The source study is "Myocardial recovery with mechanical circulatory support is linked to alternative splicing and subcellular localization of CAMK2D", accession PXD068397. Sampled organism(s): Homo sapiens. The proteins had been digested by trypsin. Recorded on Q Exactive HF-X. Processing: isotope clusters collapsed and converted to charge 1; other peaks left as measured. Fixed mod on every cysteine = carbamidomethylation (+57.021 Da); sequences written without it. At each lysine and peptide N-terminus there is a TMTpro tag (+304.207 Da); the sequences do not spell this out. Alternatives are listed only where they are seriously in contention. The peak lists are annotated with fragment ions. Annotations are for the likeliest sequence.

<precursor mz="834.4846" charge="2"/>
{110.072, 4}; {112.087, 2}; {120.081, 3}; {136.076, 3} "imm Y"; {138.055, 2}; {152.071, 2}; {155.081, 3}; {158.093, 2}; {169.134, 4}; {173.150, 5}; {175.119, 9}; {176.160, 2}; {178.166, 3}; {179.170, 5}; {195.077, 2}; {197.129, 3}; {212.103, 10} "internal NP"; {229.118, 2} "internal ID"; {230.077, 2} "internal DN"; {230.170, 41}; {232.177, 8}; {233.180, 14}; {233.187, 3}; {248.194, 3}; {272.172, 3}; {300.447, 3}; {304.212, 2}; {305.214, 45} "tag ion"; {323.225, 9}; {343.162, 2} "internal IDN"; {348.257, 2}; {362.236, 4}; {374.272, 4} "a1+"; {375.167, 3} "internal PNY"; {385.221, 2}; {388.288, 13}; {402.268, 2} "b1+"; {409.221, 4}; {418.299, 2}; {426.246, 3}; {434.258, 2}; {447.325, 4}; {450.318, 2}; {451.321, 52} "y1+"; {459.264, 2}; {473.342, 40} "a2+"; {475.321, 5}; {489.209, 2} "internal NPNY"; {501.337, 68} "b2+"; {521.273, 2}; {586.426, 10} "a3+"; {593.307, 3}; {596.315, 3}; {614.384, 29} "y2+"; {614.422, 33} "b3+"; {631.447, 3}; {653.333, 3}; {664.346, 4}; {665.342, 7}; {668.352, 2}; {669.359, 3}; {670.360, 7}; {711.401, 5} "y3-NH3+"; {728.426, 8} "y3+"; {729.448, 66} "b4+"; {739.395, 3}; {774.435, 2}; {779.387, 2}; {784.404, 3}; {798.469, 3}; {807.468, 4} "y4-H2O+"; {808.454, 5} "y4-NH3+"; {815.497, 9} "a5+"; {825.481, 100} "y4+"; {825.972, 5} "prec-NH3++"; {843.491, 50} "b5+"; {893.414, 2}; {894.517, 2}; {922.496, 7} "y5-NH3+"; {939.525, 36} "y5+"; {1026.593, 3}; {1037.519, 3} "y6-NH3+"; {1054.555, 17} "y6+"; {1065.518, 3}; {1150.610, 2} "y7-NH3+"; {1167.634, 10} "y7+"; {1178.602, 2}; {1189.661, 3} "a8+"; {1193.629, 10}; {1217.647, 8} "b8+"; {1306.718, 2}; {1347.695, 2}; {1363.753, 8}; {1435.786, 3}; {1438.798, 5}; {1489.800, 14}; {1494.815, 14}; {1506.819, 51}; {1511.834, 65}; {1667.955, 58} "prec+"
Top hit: PVIDNPNYK
P(correct): 0.99
Modifications: only the fixed ones; Chemical formula: C64[13C]14H124N14[15N]4O21; Intensity explained: 63%; Bond coverage: 8 of 8; Protein: Calnexin (CANX, P27824); Location: 372-380; Organism: Homo sapiens; Observed mass: 1666.955 Da; Residues whose order the peaks leave open: none